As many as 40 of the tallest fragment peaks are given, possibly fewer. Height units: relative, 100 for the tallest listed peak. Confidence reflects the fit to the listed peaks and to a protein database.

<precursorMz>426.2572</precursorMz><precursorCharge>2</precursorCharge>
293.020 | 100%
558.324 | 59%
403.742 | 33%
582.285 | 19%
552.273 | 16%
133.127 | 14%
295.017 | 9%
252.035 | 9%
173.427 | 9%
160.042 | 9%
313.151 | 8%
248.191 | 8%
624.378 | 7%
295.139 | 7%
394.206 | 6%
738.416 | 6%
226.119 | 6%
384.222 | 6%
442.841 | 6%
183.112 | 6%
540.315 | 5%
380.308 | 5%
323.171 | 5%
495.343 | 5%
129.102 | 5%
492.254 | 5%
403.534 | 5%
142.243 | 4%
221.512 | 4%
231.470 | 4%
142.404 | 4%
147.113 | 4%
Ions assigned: 248.191: y2+; 380.308: y3+; 495.343: y4+; 624.378: y5+; 738.416: y6+; 133.127: y1-H2O+
Possible identities:
- LNEDK[Label:2H(4)]PK[Label:2H(4)]: good
Modified residues: a SILAC label on K5 and a SILAC label on K7
Chemical formula: C36H54[2H]8N10O13
Theoretical neutral mass: 850.5000 Da
Cleavages seen: 5 of 6
Source protein: Peptidyl-prolyl cis-trans isomerase FKBP3 (FKBP3, Q00688)
Neutral mass: 850.500 Da
Order not fixed by the main ion series: P6-K7

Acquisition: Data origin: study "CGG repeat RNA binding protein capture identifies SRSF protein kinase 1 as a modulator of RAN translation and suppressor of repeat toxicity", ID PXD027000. Species: Homo sapiens. The sample: strain: HEK293T; material: cells; extract: FLAG pull-down of PP7-tagged RNA. The digest was prepared with trypsin. Acquired on Orbitrap Fusion with HCD.